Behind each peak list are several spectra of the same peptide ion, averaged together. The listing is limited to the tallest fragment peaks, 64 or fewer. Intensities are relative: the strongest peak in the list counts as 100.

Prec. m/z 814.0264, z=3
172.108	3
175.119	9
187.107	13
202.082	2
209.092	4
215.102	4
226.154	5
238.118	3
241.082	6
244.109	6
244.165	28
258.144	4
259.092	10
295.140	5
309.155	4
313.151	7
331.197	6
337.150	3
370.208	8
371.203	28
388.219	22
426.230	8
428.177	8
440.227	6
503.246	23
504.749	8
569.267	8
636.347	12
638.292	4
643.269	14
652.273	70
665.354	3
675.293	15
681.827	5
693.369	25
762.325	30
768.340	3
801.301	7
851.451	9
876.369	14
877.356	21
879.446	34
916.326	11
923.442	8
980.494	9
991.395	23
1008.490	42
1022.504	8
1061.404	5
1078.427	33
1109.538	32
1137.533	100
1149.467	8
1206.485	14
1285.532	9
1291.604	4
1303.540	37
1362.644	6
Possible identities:
#1 DVRPPAGWEEPGASNN[+0.9840]SGDN[+0.9840]GSPK	60%
#2 DVRPPAGWEEPGASN[+0.9840]NSGDN[+0.9840]GSPK	35%
Too few site-determining ions to place the modification firmly.
Protein match: ATP-dependent zinc metalloprotease FtsH (ftsH, P0AAI3) | Position in protein: 597-620
Interpreted peaks under the best match:
a2 187.107
SN internal 202.082
b2 215.102
y2-H2O 226.154
EE-H2O internal 241.082
GW internal 244.109
y2 244.165
EE internal 259.092
PGAS internal 313.151
y3 331.197
y4-H2O 370.208
b3 371.203
y4 388.219
b8++ 440.227
y5 503.246
b9++ 504.749
b10++ 569.267
b6 636.347
PPAGWE internal 638.292
y14-H2O++ 643.269
y14++ 652.273
y7 675.293
b13++ 681.827
b7 693.369
y8 762.325
a8 851.451
y9 877.356
b8 879.446
a9 980.494
y10 991.395
b9 1008.490
y11-NH3 1061.404
y11 1078.427
a10 1109.538
b10 1137.533
y12 1149.467
y13 1206.485
y14-H2O 1285.532
b12 1291.604
y14 1303.540
b13 1362.644

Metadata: Organism: Escherichia coli. The method of fragmentation was HCD.